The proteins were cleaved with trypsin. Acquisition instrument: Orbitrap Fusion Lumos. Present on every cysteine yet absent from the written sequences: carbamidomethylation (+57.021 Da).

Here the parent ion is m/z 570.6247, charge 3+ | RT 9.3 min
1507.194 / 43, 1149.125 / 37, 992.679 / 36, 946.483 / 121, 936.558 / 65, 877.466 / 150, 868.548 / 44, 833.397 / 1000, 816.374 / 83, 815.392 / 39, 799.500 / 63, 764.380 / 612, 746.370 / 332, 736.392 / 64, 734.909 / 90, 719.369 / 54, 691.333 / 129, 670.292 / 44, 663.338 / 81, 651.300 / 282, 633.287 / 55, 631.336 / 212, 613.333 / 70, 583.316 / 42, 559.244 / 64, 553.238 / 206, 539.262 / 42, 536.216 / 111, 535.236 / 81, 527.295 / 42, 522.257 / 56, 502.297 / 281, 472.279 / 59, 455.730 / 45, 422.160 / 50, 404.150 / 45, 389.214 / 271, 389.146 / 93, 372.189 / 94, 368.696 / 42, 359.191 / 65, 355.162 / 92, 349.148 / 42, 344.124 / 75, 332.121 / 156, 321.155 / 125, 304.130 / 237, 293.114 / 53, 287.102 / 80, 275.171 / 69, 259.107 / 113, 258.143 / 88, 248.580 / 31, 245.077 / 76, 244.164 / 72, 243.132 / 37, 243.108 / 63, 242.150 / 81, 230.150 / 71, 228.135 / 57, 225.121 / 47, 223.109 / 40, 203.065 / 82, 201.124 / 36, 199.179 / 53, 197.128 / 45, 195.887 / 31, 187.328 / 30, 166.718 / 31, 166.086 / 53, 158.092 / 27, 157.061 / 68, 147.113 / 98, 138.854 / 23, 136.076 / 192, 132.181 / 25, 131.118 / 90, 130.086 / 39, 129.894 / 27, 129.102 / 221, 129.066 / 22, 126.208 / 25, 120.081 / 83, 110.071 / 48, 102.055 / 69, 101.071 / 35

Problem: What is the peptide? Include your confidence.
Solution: TKEYELLSDELNQK - 99%

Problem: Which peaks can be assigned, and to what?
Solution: y1+ (147.113) | y2+ (275.171) | y3+ (389.214) | y4+ (502.297) | y5+ (631.336) | y6+ (746.370) | y7+ (833.397) | y8+ (946.483) | b2+ (230.150) | b3+ (359.191) | b4+ (522.257) | b5+ (651.300) | b6+ (764.380) | b7+ (877.466) | y1-H2O+ (129.102) | y1-NH3+ (130.086) | y2-NH3+ (258.143) | y3-NH3+ (372.189) | y5-H2O+ (613.333) | y7-H2O+ (815.392) | y7-NH3+ (816.374) | b5-H2O+ (633.287) | a6+ (736.392) | internal LS (201.124) | internal SD (203.065) | internal EL-H2O (225.121) | internal LN (228.135) | internal NQ (243.108) | internal EL (243.132) | internal DE (245.077) | internal EY (293.114) | internal EYEL (535.236) | imm Q (101.071) | imm E (102.055) | imm Y (136.076)